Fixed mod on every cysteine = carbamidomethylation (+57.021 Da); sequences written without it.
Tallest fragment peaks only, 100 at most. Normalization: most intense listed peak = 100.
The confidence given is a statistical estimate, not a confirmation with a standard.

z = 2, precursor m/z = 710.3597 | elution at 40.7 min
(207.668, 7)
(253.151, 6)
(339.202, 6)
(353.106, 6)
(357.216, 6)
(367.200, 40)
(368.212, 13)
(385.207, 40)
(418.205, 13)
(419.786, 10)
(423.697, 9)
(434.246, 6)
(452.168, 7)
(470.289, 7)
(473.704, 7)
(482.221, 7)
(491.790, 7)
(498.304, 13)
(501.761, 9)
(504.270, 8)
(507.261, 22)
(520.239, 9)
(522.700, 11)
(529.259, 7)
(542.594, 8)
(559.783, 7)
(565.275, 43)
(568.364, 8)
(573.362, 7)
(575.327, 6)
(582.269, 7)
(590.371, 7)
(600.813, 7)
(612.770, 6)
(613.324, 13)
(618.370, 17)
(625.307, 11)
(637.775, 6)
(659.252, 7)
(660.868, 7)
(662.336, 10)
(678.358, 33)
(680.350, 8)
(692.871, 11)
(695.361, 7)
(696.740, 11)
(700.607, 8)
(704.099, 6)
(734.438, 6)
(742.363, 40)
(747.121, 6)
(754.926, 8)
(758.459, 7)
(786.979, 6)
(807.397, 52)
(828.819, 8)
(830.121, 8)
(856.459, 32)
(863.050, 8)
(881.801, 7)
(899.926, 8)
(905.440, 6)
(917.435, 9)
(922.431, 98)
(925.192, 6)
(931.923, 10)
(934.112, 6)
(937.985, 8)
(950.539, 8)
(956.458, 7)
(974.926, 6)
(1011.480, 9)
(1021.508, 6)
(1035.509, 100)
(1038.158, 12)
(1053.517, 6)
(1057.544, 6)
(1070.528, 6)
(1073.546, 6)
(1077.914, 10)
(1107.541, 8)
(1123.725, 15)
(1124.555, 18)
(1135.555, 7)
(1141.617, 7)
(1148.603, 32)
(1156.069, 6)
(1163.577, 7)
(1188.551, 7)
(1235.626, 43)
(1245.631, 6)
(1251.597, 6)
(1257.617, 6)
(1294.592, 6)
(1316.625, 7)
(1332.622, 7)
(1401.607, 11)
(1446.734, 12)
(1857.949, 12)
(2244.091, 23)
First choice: (+26.02)-ASSIIDELFQDR (85%)
Mods: an acetaldehyde adduct on the N-terminus
Theoretical neutral mass: 1418.7042 Da
Intensity explained: 42%
Cleavages seen: 8 of 11
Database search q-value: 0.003
Source protein: Clusterin (CLU, P10909)
Protein positions: 183-194
Precursor neutral mass: 1418.705 Da
Fragment ions: [(418.21, "y3"), (565.28, "y4"), (678.36, "y5"), (807.40, "y6"), (922.43, "y7"), (1035.51, "y8"), (1148.60, "y9"), (1235.63, "y10"), (385.21, "b4"), (613.32, "b6"), (742.36, "b7"), (367.20, "b4-H2O"), (357.22, "a4")]

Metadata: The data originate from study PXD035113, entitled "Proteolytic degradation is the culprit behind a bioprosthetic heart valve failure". The sample was obtained from Homo sapiens. Proteins were cut into peptides with trypsin. The mass spectrometer was maXis.